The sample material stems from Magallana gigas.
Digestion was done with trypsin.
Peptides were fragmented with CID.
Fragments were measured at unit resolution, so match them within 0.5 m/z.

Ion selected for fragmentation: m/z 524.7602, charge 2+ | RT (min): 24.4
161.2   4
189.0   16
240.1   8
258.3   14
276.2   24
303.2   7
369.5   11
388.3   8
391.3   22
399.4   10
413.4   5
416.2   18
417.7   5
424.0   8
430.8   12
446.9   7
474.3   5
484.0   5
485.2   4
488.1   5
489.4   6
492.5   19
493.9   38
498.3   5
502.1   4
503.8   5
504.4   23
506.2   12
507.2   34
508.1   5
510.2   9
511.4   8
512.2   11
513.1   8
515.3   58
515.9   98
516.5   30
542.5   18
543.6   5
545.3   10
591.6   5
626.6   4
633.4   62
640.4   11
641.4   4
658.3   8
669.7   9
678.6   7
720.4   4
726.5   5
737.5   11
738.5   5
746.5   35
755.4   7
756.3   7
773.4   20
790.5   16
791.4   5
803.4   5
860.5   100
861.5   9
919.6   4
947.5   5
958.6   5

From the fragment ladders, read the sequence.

With m/z 524.7602 and charge 2+, the precursor has a neutral mass of 1047.506 Da.

Starting from water plus a proton (19.018), the y series reads from the C-terminus:
y2 276.2: +257.2 = a gap consistent with A + W, or E + K/Q, or R + T
y3 391.3: +115.1 = D
y4 504.4: +113.1 = L/I
y5 633.4: +129.0 = E
y6 746.5: +113.1 = L/I
y7 860.5: +114.0 = N
y8 947.5: +87.0 = S
From: last y ion; to: whole peptide (MH+); difference: 101.0 = T

b fragments, read from the N-terminus, starting with one proton (1.007):
b2 189.0: +188.0 = a gap consistent with G + M, or S + T
b3 303.2: +114.2 = N
b4 416.2: +113.0 = L/I
b5 545.3: +129.1 = E
b6 658.3: +113.0 = L/I
b7 773.4: +115.1 = D
Remainder from the last b ion to MH+ minus water: 257.1 = a gap consistent with A + W, or E + K/Q, or R + T

From these steps alone: TSNLELD[257.2]. Leu and Ile weigh the same, so both are written L.

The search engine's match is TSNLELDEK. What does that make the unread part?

257.2: EK, 257.138 by calculation
Calculated mass 1047.508 Da; observed 1047.506 Da.

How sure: almost certain
Marked peaks: a2 161.2 | b2 189.0 | y2-H2O 258.3 | y2 276.2 | b3 303.2 | a4 388.3 | y3 391.3 | b4 416.2 | y7++ 430.8 | y8++ 474.3 | y4 504.4 | precursor-H2O++ 515.9 | b5 545.3 | y5 633.4 | b6-H2O 640.4 | b6 658.3 | y6 746.5 | b7-H2O 755.4 | b7 773.4 | y7 860.5 | y7 13C 861.5 | y8 947.5